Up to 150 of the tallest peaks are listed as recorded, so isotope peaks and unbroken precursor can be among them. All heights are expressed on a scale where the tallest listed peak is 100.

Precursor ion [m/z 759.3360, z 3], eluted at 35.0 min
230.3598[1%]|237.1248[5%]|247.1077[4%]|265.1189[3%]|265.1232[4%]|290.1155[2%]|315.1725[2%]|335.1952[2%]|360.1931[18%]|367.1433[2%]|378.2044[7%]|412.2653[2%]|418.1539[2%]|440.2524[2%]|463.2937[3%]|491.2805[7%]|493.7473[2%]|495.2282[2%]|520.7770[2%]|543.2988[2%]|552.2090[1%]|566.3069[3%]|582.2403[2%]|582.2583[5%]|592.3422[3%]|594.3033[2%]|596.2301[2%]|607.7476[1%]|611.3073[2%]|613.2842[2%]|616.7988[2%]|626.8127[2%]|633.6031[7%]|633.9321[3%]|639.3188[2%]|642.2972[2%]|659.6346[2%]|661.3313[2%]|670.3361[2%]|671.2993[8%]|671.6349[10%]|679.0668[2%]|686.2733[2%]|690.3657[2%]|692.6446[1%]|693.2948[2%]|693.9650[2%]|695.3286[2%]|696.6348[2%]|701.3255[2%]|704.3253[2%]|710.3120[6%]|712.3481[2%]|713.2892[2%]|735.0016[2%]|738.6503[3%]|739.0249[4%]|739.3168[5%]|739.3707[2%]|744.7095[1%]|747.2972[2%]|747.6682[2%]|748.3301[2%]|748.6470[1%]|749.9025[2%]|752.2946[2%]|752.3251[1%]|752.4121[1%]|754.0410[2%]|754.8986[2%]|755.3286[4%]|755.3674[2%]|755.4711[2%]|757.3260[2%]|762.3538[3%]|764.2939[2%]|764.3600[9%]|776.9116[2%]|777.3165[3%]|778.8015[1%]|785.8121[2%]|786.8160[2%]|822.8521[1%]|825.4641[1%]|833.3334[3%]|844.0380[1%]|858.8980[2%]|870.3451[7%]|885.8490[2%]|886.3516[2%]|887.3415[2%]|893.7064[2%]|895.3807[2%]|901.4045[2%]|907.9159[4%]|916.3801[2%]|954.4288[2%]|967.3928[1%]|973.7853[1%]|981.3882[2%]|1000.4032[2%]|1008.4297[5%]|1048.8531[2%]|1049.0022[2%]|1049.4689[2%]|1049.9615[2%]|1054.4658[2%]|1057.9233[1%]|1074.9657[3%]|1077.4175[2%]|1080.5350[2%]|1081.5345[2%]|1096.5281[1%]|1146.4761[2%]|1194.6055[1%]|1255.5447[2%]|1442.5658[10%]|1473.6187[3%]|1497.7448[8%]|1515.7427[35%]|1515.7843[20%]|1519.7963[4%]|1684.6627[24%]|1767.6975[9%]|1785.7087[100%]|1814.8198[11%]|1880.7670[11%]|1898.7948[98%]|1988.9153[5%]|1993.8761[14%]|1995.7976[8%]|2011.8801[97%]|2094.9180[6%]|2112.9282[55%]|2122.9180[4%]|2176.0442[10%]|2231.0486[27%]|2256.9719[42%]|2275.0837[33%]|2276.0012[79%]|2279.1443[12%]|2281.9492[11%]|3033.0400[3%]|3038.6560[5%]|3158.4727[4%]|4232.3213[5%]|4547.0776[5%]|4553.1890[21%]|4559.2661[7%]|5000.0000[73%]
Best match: YTLLTNQHC(+57.02)FQC(+57.02)QSC(+57.02)TSK
Probability correct: 99%
Theoretical neutral mass: 2274.9820 Da | Precursor mass error: +1.8 ppm | Share of listed intensity explained: 53% | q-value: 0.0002 | Observed mass: 2274.986 Da
Marked peaks: 335.1952 (y3), 495.2282 (y4), 582.2583 (y5), 710.3120 (y6), 870.3451 (y7), 1442.5658 (y11), 785.8121 (y12++), 1684.6627 (y13), 1785.7087 (y14), 1898.7948 (y15), 633.6031 (y15+++), 2011.8801 (y16), 671.2993 (y16+++), 2112.9282 (y17), 265.1189 (b2), 378.2044 (b3), 491.2805 (b4), 592.3422 (b5), 693.2948 (y6-NH3), 981.3882 (y8-NH3), 1767.6975 (y14-H2O), 1880.7670 (y15-H2O), 1993.8761 (y16-H2O), 2094.9180 (y17-H2O), 247.1077 (b2-H2O), 360.1931 (b3-H2O), 695.3286 (b11-NH3++), 237.1248 (a2), 463.2937 (a4), 2276.0012 (parent), 633.9321 (y15+++ iso1), 671.6349 (y16+++ iso1)

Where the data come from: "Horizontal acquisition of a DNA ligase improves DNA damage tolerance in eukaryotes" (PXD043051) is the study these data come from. Source organism: Adineta vaga. The digestion used trypsin. MS instrument: timsTOF Pro.